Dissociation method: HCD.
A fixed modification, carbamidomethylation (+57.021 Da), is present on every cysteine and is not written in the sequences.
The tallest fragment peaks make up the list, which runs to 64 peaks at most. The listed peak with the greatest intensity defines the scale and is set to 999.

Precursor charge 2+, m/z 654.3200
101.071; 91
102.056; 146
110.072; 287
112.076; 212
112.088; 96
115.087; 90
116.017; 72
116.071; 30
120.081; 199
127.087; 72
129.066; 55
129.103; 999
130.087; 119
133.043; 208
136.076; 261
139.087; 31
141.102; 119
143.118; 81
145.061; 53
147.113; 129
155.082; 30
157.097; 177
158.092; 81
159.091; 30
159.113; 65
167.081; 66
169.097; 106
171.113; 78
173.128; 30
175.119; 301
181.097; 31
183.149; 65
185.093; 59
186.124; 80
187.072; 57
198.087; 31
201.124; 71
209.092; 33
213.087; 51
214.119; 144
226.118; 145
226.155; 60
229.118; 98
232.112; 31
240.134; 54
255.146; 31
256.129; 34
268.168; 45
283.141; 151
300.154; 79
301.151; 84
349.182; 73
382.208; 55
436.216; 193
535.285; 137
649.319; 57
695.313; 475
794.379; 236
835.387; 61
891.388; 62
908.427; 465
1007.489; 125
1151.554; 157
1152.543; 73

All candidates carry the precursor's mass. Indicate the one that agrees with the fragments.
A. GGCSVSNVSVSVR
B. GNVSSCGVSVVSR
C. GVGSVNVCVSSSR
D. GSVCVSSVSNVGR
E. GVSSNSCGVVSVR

Candidate C.

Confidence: confident
Peak labels:
112.088,R-NH3 immonium
129.103,a2
133.043,C(cam) immonium
139.087,b2-H2O
145.061,internal-GS
157.097,b2
158.092,y1-NH3
175.119,y1
186.124,a3
214.119,b3
283.141,b4-H2O
301.151,b4
349.182,y3
382.208,b5-H2O
436.216,y4
535.285,y5
695.313,y6
794.379,y7
891.388,y8-NH3
908.427,y8
1007.489,y9
1151.554,y11